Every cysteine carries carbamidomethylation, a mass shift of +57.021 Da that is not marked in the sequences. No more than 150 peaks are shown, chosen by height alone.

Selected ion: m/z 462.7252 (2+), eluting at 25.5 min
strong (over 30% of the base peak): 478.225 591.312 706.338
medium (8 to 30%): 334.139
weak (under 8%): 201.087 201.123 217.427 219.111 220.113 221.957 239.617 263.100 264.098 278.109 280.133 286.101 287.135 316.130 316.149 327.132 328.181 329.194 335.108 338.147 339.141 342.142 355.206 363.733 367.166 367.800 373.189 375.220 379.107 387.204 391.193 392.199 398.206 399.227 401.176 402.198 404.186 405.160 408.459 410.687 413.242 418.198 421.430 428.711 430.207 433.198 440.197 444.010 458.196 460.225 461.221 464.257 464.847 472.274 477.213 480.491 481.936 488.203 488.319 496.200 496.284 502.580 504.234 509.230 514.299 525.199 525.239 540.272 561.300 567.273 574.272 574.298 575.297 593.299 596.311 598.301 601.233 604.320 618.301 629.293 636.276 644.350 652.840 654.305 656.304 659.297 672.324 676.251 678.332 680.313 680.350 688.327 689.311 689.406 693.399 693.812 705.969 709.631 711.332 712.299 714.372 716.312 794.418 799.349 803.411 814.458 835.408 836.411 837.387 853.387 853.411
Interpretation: AFDLSSER [99%]
Mods: none | Calculated mass: 923.4349 Da | Precursor mass error: +1.1 ppm | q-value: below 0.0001 | Protein match: Nucleoside-diphosphate-sugar epimerase (CCNA_02942, A0A0H3CAD1) | Protein's organism: Caulobacter vibrioides
Fragment matches:
201.123	int. LS
219.111	b2
239.617	y4 2+
287.135	y2-NH3
316.130	b3-H2O
316.149	int. DLS
334.139	b3
373.189	y3-H2O
391.193	y3
392.199	y3 isotope
418.198	y7-H2O 2+
478.225	y4
591.312	y5
688.327	y6-H2O
689.311	y6-NH3
706.338	y6
835.408	y7-H2O
853.411	y7

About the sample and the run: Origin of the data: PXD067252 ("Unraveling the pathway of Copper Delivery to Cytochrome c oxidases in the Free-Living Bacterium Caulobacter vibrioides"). Species sampled: Caulobacter vibrioides NA1000. Experimental condition: strain: NA1000; material: whole cells. Protein digestion was performed with trypsin. Which instrument? timsTOF Pro.